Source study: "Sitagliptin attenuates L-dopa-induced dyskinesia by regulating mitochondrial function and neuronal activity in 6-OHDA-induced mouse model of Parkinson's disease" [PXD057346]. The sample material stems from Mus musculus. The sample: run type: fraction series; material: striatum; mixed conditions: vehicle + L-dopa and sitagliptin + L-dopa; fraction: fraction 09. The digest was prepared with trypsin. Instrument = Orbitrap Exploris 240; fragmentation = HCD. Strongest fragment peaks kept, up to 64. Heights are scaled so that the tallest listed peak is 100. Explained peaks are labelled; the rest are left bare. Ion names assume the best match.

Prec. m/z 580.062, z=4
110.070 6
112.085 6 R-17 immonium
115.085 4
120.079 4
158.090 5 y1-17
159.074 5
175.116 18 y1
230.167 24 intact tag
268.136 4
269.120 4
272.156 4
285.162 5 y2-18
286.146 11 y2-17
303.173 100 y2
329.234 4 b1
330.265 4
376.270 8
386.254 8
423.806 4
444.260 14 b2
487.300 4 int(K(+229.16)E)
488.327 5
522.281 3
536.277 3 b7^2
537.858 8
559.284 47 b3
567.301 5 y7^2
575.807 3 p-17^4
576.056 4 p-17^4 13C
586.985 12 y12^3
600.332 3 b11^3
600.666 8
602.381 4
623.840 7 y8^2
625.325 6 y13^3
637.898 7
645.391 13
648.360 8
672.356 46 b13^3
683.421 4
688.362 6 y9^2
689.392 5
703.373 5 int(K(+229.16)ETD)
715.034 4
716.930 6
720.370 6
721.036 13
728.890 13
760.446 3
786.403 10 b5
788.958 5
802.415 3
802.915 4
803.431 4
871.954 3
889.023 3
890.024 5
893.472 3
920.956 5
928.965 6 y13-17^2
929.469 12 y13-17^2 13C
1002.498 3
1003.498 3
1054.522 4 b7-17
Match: (+229.16)-VDDLNREIQK(+229.16)ETDQR
Estimated confidence: 99%
Calculated mass: 2316.2439 Da; Share of listed intensity explained: 65%; Bonds covered: 10 of 14; Protein match: Formin-binding protein 1 (Fnbp1, Q80TY0); Precursor neutral mass: 2316.219 Da; Order taken from the database: L4-N5, Q9-E11, T12-D13